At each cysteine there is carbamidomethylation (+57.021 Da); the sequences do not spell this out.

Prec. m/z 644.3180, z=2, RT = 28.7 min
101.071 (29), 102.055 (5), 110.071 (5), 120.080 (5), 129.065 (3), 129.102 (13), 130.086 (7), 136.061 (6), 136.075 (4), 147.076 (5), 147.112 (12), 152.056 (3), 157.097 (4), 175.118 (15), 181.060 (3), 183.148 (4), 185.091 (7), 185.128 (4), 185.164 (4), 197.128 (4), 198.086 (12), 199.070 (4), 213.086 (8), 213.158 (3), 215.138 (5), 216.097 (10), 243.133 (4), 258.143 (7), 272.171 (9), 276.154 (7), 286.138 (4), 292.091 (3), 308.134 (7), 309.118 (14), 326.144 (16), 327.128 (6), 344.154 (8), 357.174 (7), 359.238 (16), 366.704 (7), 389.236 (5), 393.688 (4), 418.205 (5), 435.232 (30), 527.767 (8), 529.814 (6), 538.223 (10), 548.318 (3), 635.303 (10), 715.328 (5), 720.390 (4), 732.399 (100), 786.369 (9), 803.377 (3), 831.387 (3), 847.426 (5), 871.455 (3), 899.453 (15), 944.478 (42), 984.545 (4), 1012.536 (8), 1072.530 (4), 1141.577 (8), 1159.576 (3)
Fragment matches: 175.118 y_1, 435.232 y_3, 548.318 y_4, 732.399 y_6, 366.704 y_6^2+, 847.426 y_7, 944.478 y_8, 1072.530 y_9, 1159.576 y_10, 216.097 b_2, 344.154 b_3, 418.205 y_3-17, 527.767 y_9-18^2+, 198.086 b_2-18, 199.070 b_2-17, 326.144 b_3-18, 327.128 b_3-17, 538.223 b_5-18, 101.071 a_1, 157.097 internal-PS-28, 185.091 internal-PS, 213.086 internal-PD, 136.075 imm(Y)
Candidate sequences: {"QSQPDPSIPYR": "99%"}
Chemical formula: C56H86N16O19
Protein: Uncharacterized protein LOC116294805 (LOC116294805, A0A6P8HS82)
Protein positions: 94-104
Observed mass: 1286.621 Da
Order not fixed by the main ion series: P6-S7, P9-Y10

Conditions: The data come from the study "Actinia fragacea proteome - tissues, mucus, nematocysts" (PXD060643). The sample under study is from Actinia fragacea. Conditions of this sample: extract: SDT buffer protein extract, trypsin digest. Protease used: trypsin. Spectrometer: Q Exactive HF.